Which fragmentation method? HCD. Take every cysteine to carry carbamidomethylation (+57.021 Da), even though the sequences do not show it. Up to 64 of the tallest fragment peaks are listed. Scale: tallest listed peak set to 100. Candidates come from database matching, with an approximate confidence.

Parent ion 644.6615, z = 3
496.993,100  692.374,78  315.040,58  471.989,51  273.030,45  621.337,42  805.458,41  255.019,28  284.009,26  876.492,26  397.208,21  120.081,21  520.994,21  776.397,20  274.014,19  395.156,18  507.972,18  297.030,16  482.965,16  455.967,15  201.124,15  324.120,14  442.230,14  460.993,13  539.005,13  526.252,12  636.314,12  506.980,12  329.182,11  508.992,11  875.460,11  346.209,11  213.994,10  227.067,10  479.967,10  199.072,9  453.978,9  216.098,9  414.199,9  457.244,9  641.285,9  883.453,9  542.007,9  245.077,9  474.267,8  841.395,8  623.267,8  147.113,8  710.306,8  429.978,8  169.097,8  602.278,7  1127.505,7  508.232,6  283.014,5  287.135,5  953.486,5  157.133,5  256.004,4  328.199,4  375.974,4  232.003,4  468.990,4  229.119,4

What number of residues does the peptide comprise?
It has 18 residues.

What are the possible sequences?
{"EDPALDSLSQAIAFQQAK": "99%"}

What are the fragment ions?
147.113 = y_1 | 346.209 = y_3 | 474.267 = y_4 | 621.337 = y_5 | 692.374 = y_6 | 805.458 = y_7 | 876.492 = y_8 | 245.077 = b_2 | 526.252 = b_5 | 641.285 = b_6 | 841.395 = b_8 | 201.124 = y_2-NH3 | 328.199 = y_3-H2O | 329.182 = y_3-NH3 | 457.244 = y_4-NH3 | 227.067 = b_2-H2O | 324.120 = b_3-H2O | 395.156 = b_4-H2O | 623.267 = b_6-H2O | 710.306 = b_7-H2O | 287.135 = int SQA | 397.208 = int DPAL | 120.081 = imm. F